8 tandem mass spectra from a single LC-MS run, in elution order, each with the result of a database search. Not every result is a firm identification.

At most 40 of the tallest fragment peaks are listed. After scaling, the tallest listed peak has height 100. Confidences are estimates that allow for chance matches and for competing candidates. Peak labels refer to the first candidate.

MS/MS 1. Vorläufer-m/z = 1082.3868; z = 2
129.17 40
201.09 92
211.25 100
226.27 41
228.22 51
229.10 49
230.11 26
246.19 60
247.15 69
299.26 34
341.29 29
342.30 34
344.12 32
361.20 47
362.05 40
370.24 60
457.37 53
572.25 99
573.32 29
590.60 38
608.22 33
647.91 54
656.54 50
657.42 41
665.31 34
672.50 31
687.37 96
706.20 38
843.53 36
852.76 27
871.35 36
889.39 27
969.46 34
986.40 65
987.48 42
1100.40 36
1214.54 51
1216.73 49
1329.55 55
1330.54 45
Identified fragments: 228.22 -> b_2 | 247.15 -> y_2 | 299.26 -> b_3 | 370.24 -> b_4 | 457.37 -> b_5 | 572.25 -> b_6 | 573.32 -> b_6+i | 665.31 -> b_13-98(2+) | 687.37 -> b_7 | 852.76 -> b_16-98(2+) | 871.35 -> b_9-98 | 969.46 -> b_9 | 986.40 -> b_10-98 | 987.48 -> b_10-98+i | 1100.40 -> b_11-98 | 1214.54 -> b_12-98 | 1329.55 -> b_13-98 | 1330.54 -> b_13-98+i
Top hit: ARAASDDS[Phospho]DDNNDENMDLD picked at isotope +1
Conf.: fairly confident, 95%

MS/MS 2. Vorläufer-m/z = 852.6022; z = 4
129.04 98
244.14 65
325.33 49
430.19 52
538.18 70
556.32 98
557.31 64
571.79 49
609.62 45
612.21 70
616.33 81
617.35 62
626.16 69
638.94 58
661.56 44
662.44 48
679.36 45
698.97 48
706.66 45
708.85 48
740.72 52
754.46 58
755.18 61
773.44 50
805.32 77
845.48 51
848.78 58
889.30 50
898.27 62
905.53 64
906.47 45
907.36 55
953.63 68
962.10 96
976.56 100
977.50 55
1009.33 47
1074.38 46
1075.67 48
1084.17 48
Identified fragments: 244.14 -> b_4(2+) | 538.18 -> y_4 | 845.48 -> b_7 | 905.53 -> y_7 | 906.47 -> y_7+i | 962.10 -> y_16(2+) | 976.56 -> y_8 | 977.50 -> y_8+i | 1074.38 -> b_9
Top hit: KQDDDDQDNS[Phospho]NEENSNLDHHAGYFYVTR picked at isotope +1
Conf.: tentative, 50%
Next best: KQDDDDQDNSNEENS[Phospho]NLDHHAGYFYVTR picked at isotope +1 (tentative, 40%)
These differ only in where the modification sits.

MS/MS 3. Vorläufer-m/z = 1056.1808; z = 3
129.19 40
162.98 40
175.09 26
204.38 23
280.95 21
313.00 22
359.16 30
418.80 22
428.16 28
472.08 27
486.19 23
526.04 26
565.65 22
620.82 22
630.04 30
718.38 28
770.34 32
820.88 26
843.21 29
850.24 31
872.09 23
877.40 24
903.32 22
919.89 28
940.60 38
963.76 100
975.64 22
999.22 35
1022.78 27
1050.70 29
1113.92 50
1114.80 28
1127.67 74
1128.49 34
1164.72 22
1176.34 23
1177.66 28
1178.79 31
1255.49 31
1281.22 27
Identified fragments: 129.19 -> y_1-18 | 359.16 -> b_4 | 472.08 -> b_5 | 620.82 -> b_12(2+) | 919.89 -> y_17(2+) | 940.60 -> b_27(3+) | 963.76 -> y_18(2+) | 999.22 -> y_19(2+) | 1113.92 -> y_21(2+) | 1127.67 -> y_10 | 1128.49 -> y_10+i | 1176.34 -> b_24-98(2+) | 1255.49 -> y_11
Top hit: GDGEISS[Phospho]NVETASSVNPSVKPQNAIKEEAK picked at isotope +1
Conf.: tentative, 45%
Next best: GDGEIS[Phospho]SNVETASSVNPSVKPQNAIKEEAK picked at isotope +1 (tentative, 45%)
These differ only in where the modification sits.

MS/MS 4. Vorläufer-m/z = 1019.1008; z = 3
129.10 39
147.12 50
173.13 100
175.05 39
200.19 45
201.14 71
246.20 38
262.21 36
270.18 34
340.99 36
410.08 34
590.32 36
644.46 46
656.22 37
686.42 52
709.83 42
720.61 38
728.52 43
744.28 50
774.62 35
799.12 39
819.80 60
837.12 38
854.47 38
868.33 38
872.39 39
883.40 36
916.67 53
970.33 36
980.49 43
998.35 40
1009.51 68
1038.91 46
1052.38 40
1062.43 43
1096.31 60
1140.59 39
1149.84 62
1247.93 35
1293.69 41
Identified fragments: 129.10 -> y_1-18 | 147.12 -> y_1 | 173.13 -> a_2 | 201.14 -> b_2 | 262.21 -> y_2 | 819.80 -> y_14(2+) | 998.35 -> y_18(2+) | 1062.43 -> y_9
Top hit: SLSSAQSSS[Phospho]SGPSSSSEEDDSRDIESLDK picked at isotope +1
Conf.: doubtful, 15%
Next best: SLSSAQSSSS[Phospho]GPSSSSEEDDSRDIESLDK picked at isotope +1 (doubtful, 15%); SLSSAQS[Phospho]SSSGPSSSSEEDDSRDIESLDK picked at isotope +1 (doubtful, 10%); SLSSAQSS[Phospho]SSGPSSSSEEDDSRDIESLDK picked at isotope +1 (doubtful, 10%)
These differ only in where the modification sits.

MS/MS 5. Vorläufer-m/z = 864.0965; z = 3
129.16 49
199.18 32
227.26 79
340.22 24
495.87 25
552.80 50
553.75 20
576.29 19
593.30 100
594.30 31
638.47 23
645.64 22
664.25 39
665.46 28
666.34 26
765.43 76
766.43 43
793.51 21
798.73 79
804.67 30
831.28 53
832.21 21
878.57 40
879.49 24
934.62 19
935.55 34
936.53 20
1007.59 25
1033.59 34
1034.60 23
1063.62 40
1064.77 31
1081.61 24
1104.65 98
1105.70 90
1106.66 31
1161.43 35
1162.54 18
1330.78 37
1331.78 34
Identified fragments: 552.80 -> y_10(2+) | 576.29 -> y_5-17 | 593.30 -> y_5 | 594.30 -> y_5+i | 638.47 -> b_6-98 | 664.25 -> y_6 | 765.43 -> y_7 | 766.43 -> y_7+i | 793.51 -> y_21-98(3+) | 831.28 -> precursor-98(3+) | 878.57 -> y_8 | 879.49 -> y_8+i | 934.62 -> b_8-98 | 1007.59 -> y_9 | 1033.59 -> b_9-98 | 1034.60 -> b_9-98+i | 1104.65 -> y_10 | 1330.78 -> y_12 | 1331.78 -> y_12+i
Top hit: LALTRT[Phospho]ES[Phospho]VKPEPEITAPPHSR picked at isotope +1
Conf.: tentative, 55%
Next best: LALT[Phospho]RTES[Phospho]VKPEPEITAPPHSR picked at isotope +1 (doubtful, 35%); LALT[Phospho]RT[Phospho]ESVKPEPEITAPPHSR picked at isotope +1 (doubtful, 5%)
These differ only in where the modification sits.

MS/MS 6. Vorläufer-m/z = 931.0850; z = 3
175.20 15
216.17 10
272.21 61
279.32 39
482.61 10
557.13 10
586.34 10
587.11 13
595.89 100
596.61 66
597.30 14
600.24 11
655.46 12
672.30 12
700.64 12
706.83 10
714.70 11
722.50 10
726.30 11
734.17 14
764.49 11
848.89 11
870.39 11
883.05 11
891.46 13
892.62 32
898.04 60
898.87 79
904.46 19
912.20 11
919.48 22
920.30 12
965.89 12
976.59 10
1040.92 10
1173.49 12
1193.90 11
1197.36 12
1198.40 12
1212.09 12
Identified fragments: 175.20 -> y_1 | 272.21 -> y_2 | 279.32 -> y_4(2+) | 557.13 -> y_4 | 595.89 -> y_9(2+) | 600.24 -> b_5-98 | 672.30 -> y_5 | 898.04 -> precursor-98(3+) | 1173.49 -> y_9-17 | 1212.09 -> y_21-98(2+)
Top hit: RLS[Phospho]FNSSNGLTNNDPEYEDREPR picked at isotope +1
Conf.: doubtful, 30%
Next best: RLSFNS[Phospho]SNGLTNNDPEYEDREPR picked at isotope +1 (doubtful, 25%); RLSFNSS[Phospho]NGLTNNDPEYEDREPR picked at isotope +1 (doubtful, 20%); RLSFNSSNGLT[Phospho]NNDPEYEDREPR picked at isotope +1 (doubtful, 15%)
These differ only in where the modification sits.

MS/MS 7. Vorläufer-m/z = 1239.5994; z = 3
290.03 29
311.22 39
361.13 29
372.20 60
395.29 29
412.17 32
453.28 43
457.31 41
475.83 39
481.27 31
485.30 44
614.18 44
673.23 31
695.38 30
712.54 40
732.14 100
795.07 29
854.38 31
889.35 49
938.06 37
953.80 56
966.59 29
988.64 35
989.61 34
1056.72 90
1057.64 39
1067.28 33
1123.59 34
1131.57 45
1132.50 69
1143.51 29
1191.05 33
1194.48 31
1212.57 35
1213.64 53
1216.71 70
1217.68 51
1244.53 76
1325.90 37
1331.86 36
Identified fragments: 372.20 -> b_3 | 485.30 -> b_4 | 732.14 -> y_6 | 854.38 -> b_8 | 1056.72 -> y_9 | 1057.64 -> y_9+i | 1131.57 -> b_10 | 1212.57 -> y_11-98 | 1244.53 -> b_11 | 1331.86 -> b_12
Top hit: TNRIPSANYNISNQQSGFVNSISS[Phospho]PNLSNLENR picked at isotope +1
Conf.: doubtful, 35%
Next best: TNRIPSANYNISNQQSGFVNSIS[Phospho]SPNLSNLENR picked at isotope +1 (doubtful, 25%); TNRIPSANYNISNQQSGFVNS[Phospho]ISSPNLSNLENR picked at isotope +1 (doubtful, 15%); TNRIPSANYNISNQQS[Phospho]GFVNSISSPNLSNLENR picked at isotope +1 (doubtful, 10%)
These differ only in where the modification sits.

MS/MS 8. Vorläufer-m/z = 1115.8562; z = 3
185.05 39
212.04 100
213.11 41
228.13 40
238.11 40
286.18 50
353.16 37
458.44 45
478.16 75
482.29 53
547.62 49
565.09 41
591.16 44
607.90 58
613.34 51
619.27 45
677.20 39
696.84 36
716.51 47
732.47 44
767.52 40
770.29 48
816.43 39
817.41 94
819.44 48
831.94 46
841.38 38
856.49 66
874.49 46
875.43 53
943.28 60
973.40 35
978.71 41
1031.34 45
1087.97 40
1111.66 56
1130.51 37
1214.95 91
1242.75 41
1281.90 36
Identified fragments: 228.13 -> b_2 | 478.16 -> b_4 | 619.27 -> y_6 | 817.41 -> y_8 | 841.38 -> y_16(2+) | 856.49 -> b_8-18 | 874.49 -> b_8 | 1242.75 -> b_12
Top hit: LNLHPTPTPGTIIPNPDSS[Phospho]PSSGS[Phospho]PTSSAAQR picked at isotope +1
Conf.: doubtful, 25%
Next best: LNLHPTPTPGTIIPNPDS[Phospho]SPSSGS[Phospho]PTSSAAQR picked at isotope +1 (doubtful, 20%); LNLHPTPTPGTIIPNPDSSPSS[Phospho]GS[Phospho]PTSSAAQR picked at isotope +1 (doubtful, 15%); LNLHPTPTPGTIIPNPDSSPS[Phospho]SGS[Phospho]PTSSAAQR picked at isotope +1 (doubtful, 10%)
These differ only in where the modification sits.

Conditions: Organism of origin: Saccharomyces cerevisiae. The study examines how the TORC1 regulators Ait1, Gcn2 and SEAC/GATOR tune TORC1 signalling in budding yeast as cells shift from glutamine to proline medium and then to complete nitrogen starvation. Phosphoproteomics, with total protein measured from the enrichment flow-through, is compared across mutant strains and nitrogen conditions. Proteins reduced/alkylated (TCEP, iodoacetamide), digested with LysC then trypsin, C18 desalted, phosphopeptides enriched with Ti(IV)-IMAC (flow-through kept for total protein); label-free LC-MS/MS on Orbitrap Fusion Lumos. Protease used: trypsin. Measurements were performed with Orbitrap Fusion Lumos as the instrument. Expect fragment mass errors of up to 0.5 m/z.